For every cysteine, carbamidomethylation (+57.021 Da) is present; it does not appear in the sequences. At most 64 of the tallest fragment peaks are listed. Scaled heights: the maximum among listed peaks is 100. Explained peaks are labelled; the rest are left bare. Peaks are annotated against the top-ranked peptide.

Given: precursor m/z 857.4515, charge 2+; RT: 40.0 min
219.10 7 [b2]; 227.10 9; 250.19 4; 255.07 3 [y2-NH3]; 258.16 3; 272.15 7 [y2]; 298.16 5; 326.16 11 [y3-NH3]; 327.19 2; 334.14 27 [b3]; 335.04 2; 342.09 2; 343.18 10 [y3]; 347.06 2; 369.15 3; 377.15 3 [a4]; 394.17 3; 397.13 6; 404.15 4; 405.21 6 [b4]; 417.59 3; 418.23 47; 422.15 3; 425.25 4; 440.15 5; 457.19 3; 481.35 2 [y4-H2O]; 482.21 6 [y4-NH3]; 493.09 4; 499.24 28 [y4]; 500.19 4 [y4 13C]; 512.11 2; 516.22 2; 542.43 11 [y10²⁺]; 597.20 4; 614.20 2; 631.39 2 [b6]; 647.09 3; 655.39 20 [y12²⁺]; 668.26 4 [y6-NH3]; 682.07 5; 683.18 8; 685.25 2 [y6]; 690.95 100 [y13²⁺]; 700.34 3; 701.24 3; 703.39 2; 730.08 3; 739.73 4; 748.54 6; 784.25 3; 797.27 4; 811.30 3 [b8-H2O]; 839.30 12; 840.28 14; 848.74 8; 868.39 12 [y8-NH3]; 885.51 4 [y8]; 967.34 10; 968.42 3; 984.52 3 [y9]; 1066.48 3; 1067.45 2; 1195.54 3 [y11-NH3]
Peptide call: FADAPEVVSLADRAPR
Assignment confidence: 99%
PTMs: none
Bonds covered: 10 of 15
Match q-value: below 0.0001
Protein match: Dimodular nonribosomal peptide synthase (dhbF, P45745)
Position in protein: 203-218
Protein's organism: Bacillus subtilis
Residues whose order the peaks leave open: F1-A2, P5-E6, S9-L10, A11-D12, P15-R16

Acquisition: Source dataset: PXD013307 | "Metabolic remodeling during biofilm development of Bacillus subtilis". Source species: Bacillus subtilis subsp. subtilis NCIB 3610 = ATCC 6051 = DSM 10. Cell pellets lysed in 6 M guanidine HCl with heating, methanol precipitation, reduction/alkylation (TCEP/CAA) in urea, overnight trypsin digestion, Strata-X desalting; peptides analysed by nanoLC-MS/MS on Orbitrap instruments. Recorded for this sample: strain: NCIB 3610; material: pellicle biofilm cells; time: 32 h. The peptides result from digestion with trypsin. The peptide ions were fragmented by HCD. Fragment masses are of low resolution, good to about 0.5 m/z.